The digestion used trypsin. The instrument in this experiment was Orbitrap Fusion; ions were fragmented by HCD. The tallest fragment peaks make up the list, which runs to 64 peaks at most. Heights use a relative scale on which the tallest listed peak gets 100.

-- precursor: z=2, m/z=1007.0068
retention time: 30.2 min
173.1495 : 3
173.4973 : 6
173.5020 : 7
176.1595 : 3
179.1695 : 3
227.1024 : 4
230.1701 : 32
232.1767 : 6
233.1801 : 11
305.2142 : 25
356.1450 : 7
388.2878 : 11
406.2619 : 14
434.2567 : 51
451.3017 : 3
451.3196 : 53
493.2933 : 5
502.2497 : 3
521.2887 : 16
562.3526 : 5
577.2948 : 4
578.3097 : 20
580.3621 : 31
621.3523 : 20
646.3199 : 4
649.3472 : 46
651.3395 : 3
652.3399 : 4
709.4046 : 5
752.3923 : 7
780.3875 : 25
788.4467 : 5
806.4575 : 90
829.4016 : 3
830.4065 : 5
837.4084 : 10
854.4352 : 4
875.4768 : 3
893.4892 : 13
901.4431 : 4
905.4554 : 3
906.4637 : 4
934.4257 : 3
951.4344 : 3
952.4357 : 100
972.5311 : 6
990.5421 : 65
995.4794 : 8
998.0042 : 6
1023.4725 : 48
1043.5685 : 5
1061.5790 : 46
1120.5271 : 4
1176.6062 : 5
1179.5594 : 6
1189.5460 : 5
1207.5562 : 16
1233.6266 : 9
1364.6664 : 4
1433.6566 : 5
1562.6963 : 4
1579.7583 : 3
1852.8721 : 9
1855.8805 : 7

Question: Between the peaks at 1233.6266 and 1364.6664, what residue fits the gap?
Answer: The difference is 131.0398, which corresponds to methionine (M), residue mass 131.0405.

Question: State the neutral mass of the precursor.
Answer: A neutral mass of 2011.999 Da follows from (m/z − 1.00728) × 2.

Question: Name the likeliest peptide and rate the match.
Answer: (tmtpro)-ESGAMGDAPSPEEK(tmtpro)
Estimated confidence: 0.99

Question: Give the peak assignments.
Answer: 451.3196 y1, 580.3621 y2, 709.4046 y3, 806.4575 y4, 893.4892 y5, 990.5421 y6, 1061.5790 y7, 1176.6062 y8, 1233.6266 y9, 1364.6664 y10, 1579.7583 y13, 434.2567 b1, 521.2887 b2, 578.3097 b3, 649.3472 b4, 780.3875 b5, 837.4084 b6, 952.4357 b7, 1023.4725 b8, 1120.5271 b9, 1207.5562 b10, 1433.6566 b12, 1562.6963 b13, 562.3526 y2-H2O, 788.4467 y4-H2O, 875.4768 y5-H2O, 972.5311 y6-H2O, 1043.5685 y7-H2O, 934.4257 b7-H2O, 1189.5460 b10-H2O, 406.2619 a1, 493.2933 a2, 621.3523 a4, 752.3923 a5, 995.4794 a8, 1179.5594 a10, 998.0042 precursor-H2O(2+), 227.1024 int PE, 356.1450 int PEE, 305.2142 intact tag

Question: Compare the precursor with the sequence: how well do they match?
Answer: Computed m/z 1007.0082, giving -1.4 ppm error.

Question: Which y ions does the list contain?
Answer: y1, y2, y3, y4, y5, y6, y7, y8, y9, y10 and y13.

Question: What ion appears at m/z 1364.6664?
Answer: m/z 1364.6664 is identified as y10, representing the last 10 residues (MGDAPSPEEK), charge 1+.